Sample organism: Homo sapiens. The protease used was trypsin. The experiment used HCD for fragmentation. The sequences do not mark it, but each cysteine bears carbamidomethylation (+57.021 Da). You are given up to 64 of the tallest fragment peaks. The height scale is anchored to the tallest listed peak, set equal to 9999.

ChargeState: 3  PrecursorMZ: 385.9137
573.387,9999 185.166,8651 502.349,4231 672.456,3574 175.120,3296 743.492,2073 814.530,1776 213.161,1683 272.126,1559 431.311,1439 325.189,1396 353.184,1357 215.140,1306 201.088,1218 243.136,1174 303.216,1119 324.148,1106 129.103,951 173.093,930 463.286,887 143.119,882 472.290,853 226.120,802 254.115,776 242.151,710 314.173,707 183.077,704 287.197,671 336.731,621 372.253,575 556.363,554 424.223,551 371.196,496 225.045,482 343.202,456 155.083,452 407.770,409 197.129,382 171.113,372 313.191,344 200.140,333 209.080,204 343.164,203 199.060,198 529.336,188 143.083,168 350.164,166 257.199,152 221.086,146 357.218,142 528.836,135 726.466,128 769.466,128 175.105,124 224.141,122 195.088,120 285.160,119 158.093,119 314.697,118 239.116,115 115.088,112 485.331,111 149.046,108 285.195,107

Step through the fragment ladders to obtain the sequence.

A precursor at m/z 385.9137 with charge 3+ means a neutral mass of 1154.719 Da.

y ions: C-terminus first, starting mass water plus a proton (19.018):
y1 175.120: +156.102 = R
y2 303.216: +128.096 = K
y3 431.311: +128.095 = K
y4 502.349: +71.038 = A
y5 573.387: +71.038 = A
y6 672.456: +99.069 = V
y7 743.492: +71.036 = A
y8 814.530: +71.038 = A
Whole peptide (MH+) minus the last y ion: 341.20 = residues not identified by this step

The steps fix [gap 341.20]AAVAAKKR, where a mass stands for residues that they leave open.

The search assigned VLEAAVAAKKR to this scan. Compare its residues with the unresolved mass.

VLE accounts for the 341.20 gap (calc. 341.195).
The whole peptide comes to 1154.714 Da, against 1154.719 measured.

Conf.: very high
Marked peaks:
175.12 → y1
303.22 → y2
431.31 → y3
502.35 → y4
573.39 → y5
287.20 → y5++
672.46 → y6
336.73 → y6++
743.49 → y7
372.25 → y7++
814.53 → y8
407.77 → y8++
472.29 → y9++
528.84 → y10++
213.16 → b2
158.09 → y1-NH3
556.36 → y5-NH3
726.47 → y7-NH3
463.29 → y9-H2O++
185.17 → a2
115.09 → internal-AA-CO
143.08 → internal-AA
143.12 → internal-AV-CO
171.11 → internal-AV
173.09 → internal-EA-CO
183.08 → internal-EA-H2O
200.14 → internal-AK
201.09 → internal-EA
215.14 → internal-LE-CO
242.15 → internal-AAV
243.14 → internal-LE
254.12 → internal-EAA-H2O
257.20 → internal-KK
272.13 → internal-EAA
313.19 → internal-AAVA
314.17 → internal-LEA
371.20 → internal-EAAV